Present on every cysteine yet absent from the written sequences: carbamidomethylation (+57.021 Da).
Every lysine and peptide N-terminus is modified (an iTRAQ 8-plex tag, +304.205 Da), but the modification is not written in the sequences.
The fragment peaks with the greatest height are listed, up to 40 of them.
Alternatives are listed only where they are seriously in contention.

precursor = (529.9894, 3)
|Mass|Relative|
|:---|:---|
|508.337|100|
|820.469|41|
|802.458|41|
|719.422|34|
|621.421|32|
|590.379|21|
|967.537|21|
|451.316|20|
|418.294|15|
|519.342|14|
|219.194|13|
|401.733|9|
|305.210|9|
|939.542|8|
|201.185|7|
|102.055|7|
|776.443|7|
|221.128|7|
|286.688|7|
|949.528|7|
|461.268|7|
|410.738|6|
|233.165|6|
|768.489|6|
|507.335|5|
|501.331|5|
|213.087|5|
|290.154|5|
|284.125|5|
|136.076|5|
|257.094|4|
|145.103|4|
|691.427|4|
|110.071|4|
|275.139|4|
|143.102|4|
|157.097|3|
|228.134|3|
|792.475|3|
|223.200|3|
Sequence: LTAETFLGK
Probability correct: 99%
Lower-ranked matches: none
Modifications: only the fixed ones | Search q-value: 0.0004 | From protein: BiP (Q41074) | Protein's organism: Phaeodactylum tricornutum | Observed mass: 1586.946 Da
Interpreted peaks: 102.055 [imm(E)] | 305.210 [cleaved tag] | 418.294 [b1] | 451.316 [y1] | 501.331 [b2-H2O] | 508.337 [y2] | 519.342 [b2] | 590.379 [b3] | 621.421 [y3] | 691.427 [a4] | 719.422 [b4] | 768.489 [y4] | 792.475 [a5] | 802.458 [b5-H2O] | 820.469 [b5] | 939.542 [a6] | 949.528 [b6-H2O] | 967.537 [b6]

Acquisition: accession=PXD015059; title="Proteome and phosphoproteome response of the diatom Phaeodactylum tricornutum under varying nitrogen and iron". Organism: Phaeodactylum tricornutum. Sample conditions: material: cells. The protease used was trypsin. Tandem mass spectra were obtained on LTQ Orbitrap Velos.